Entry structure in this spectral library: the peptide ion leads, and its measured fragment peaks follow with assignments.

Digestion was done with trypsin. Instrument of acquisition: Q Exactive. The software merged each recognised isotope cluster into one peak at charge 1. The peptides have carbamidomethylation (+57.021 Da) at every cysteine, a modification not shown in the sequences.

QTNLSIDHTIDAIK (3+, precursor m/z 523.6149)
[101.071] 18 = a1+,
[110.071] 56 = imm(H),
[120.080] 32,
[129.102] 88 = y1-H2O+,
[130.086] 82 = y1-NH3+,
[136.075] 13,
[140.070] 45,
[143.118] 19,
[147.112] 100 = y1+,
[157.133] 11,
[158.092] 14,
[167.080] 9,
[171.112] 16,
[173.127] 41 = int. LS-CO,
[183.111] 12 = int. LS-H2O,
[184.108] 17,
[185.091] 23,
[187.143] 13,
[195.075] 10,
[200.138] 17 = int. NL-CO,
[201.123] 25 = int. LS,
[212.102] 9 = b2-H2O+,
[213.086] 10 = b2-NH3+,
[216.096] 8 = int. TN,
[228.133] 16 = int. NL,
[229.117] 9 = int. ID,
[234.144] 10,
[253.092] 10 = int. DH,
[260.196] 12 = y2+,
[283.101] 25,
[286.140] 9,
[299.170] 13,
[301.188] 21,
[309.118] 23,
[326.143] 15 = b3-H2O+,
[327.128] 28 = b3-NH3+,
[331.232] 17 = y3+,
[390.222] 9 = y7-H2O++,
[399.227] 10 = y7++,
[399.728] 13,
[439.225] 14 = b4-H2O+,
[451.227] 9,
[451.286] 7,
[488.234] 8,
[513.278] 9 = y9++,
[559.340] 8 = y5+,
[590.312] 52,
[613.341] 11 = y11++,
[637.807] 9,
[660.386] 19 = y6+,
[697.421] 8,
[749.394] 19,
[754.363] 15 = b7-H2O+,
[797.439] 15 = y7+,
[894.459] 12 = y8-H2O+,
[912.460] 10,
[912.470] 19 = y8+,
[966.470] 7,
[992.473] 18 = b9-H2O+,
[1112.585] 38 = y10+,
[1202.580] 38,
[1220.580] 47 = b11-H2O+,
[1532.799] 14,
[1550.806] 24
Reliability: very high, 99%